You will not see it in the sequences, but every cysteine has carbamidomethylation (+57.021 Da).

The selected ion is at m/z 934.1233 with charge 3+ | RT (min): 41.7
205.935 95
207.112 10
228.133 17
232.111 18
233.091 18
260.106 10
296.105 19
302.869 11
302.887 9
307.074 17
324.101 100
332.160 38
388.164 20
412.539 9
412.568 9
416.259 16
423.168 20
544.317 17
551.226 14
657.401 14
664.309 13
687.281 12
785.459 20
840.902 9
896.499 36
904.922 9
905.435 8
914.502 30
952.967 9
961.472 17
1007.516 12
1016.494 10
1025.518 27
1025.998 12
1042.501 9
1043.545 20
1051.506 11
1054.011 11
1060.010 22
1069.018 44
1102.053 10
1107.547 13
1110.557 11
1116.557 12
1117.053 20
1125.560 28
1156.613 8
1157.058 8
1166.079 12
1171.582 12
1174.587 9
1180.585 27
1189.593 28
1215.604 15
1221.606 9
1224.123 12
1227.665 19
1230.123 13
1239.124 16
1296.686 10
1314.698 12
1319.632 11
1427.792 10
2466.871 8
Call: unknown
Measured neutral mass: 2799.348 Da

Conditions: The sample is from Mus musculus. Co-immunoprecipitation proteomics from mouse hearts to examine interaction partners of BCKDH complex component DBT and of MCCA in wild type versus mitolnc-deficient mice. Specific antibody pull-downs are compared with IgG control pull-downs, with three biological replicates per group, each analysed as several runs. Sample details: treatment: anti-MCCA antibody pull-down. Digestion of the proteins employed trypsin. Recorded with HCD fragmentation (instrument: Q Exactive).